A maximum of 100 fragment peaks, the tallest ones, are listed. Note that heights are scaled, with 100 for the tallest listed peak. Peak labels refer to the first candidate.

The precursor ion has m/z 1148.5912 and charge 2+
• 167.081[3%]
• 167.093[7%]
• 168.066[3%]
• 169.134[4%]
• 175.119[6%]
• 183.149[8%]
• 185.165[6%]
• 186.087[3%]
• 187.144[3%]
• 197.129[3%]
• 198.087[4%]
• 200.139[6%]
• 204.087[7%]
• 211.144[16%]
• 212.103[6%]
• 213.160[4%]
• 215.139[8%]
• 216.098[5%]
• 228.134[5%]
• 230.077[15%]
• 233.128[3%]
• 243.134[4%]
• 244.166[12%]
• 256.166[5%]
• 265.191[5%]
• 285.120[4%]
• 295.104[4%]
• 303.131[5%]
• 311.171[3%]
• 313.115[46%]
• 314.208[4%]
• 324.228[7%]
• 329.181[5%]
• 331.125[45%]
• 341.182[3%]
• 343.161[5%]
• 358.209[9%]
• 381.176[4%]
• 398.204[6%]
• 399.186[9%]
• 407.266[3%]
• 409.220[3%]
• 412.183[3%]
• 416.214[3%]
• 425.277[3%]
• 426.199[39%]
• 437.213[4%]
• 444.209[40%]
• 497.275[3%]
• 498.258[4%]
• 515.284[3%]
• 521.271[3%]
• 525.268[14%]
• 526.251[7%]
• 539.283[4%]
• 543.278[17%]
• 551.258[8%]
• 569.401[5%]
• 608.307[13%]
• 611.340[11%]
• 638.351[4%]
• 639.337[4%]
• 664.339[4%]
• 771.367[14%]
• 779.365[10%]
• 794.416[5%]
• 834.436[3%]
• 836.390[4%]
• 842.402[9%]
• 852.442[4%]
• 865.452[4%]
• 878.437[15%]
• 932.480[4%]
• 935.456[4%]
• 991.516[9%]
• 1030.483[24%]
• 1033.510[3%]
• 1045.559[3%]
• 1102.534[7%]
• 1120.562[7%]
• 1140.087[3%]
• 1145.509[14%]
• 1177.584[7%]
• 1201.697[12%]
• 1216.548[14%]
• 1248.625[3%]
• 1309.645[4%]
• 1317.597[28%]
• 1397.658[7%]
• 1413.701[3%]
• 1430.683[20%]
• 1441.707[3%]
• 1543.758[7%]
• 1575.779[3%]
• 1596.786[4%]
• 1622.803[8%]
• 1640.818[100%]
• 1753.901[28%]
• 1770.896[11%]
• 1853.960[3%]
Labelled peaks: 244.166 y_2 +PK | 358.209 y_3 +N | 521.271 y_4 +Y | 608.307 y_5 +S | 771.367 y_6 +Y | 842.402 y_7 +A | 1030.483 y_9 +ST | 1145.509 y_10 +D | 1216.548 y_11 +A | 1317.597 y_12 +T | 1430.683 y_13 +L | 1543.758 y_14 +I | 1640.818 y_15 +P | 1753.901 y_16 +L | 230.077 b_2 +DN | 331.125 b_3 +T | 444.209 b_4 +L | 543.278 b_5 +V | 341.182 y_3-NH3 | 1622.803 y_15-H2O | 313.115 b_3-H2O | 426.199 b_4-H2O | 525.268 b_5-H2O | 526.251 b_5-NH3 | 638.351 b_6-H2O | 639.337 b_6-NH3 | 303.131 a_3 | 416.214 a_4 | 515.284 a_5 | 183.149 internal-LP-CO | 185.165 internal-LV-CO | 187.144 internal-TL-CO | 197.129 internal-TL-H2O | 198.087 internal-NT-H2O | 211.144 internal-LP | 212.103 internal-NP | 213.160 internal-LV | 215.139 internal-TL | 216.098 internal-NT | 311.171 internal-NTL-H2O | 314.208 internal-TLV | 324.228 internal-LPI | 329.181 internal-NTL | 425.277 internal-PILT | 611.340 internal-PILTAD
Possible peptides:
1. DNTLVLPILTADSTAYSYNPK: almost certain
Modified residues: none | Elemental formula: C103H162N24O35 | Monoisotopic mass: 2295.1634 Da | Matched intensity: 70% | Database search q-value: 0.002 | Neutral mass: 2295.168 Da | Residues whose order the peaks leave open: D1-N2, S13-T14, P20-K21

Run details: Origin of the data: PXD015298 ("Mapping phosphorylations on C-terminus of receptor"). Source organism: Spodoptera frugiperda. The sample: extract: in-gel tryptic digest. Digestion enzyme: trypsin. MS used: Q Exactive HF. Where isotope peaks gave a fragment's charge, it was converted to its singly charged m/z.